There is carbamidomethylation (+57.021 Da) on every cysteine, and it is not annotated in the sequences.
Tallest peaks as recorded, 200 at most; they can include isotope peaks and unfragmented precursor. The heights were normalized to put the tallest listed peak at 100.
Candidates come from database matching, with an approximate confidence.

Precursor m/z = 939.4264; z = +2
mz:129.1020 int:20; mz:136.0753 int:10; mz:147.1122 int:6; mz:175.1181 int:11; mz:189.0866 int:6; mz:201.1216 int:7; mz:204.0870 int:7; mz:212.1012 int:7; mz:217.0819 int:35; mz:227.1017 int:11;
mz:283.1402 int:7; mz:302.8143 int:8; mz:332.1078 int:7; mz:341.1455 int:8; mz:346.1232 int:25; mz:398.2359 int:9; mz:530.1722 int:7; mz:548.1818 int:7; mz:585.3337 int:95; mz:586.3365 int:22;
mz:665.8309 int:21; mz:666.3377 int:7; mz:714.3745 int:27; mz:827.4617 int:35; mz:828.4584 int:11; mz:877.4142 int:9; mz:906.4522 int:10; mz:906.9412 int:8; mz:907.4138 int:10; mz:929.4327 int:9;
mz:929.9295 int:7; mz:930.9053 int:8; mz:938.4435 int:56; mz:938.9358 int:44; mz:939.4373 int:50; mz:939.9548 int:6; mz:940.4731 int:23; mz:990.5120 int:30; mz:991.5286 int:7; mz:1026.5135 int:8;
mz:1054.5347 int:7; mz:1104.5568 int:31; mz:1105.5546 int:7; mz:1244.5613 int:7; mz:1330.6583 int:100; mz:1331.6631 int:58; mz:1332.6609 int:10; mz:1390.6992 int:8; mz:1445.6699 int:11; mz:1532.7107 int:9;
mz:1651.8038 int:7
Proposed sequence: TDESDPENYLEPEALR 99%
Modifications: none
Chemical formula: C79H120N20O33
Calculated mass: 1876.8327 Da
Matched intensity: 64%
Backbone bonds with an ion: 10 of 15
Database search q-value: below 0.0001
Protein's organism: Nasonia vitripennis
Stretches of unproven order: T1-D2, P6-E7, P12-L15
Fragment assignments: 1330.66: y11; 585.33: y5; 1331.66: y11 iso1; 217.08: b2; 827.46: y7; 1104.56: y9; 990.51: y8; 714.37: y6; 346.12: b3; 586.34: y5 iso1; 665.83: y11^2+; 1445.67: y12; 828.46: y7 iso1; 175.12: y1; 227.10: int. PE; 1332.66: y11 iso2; 136.08: immonium Y; 1532.71: y13; 341.15: int. PEN; 930.91: precursor-17^2+; 1105.55: y9 iso1; 666.34: y11^2+ iso1; 548.18: b5; 332.11: int. DES; 530.17: b5-18; 189.09: a2

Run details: Derived from Nasonia vitripennis. Digest: trypsin. Note that the instrument was Q Exactive HF.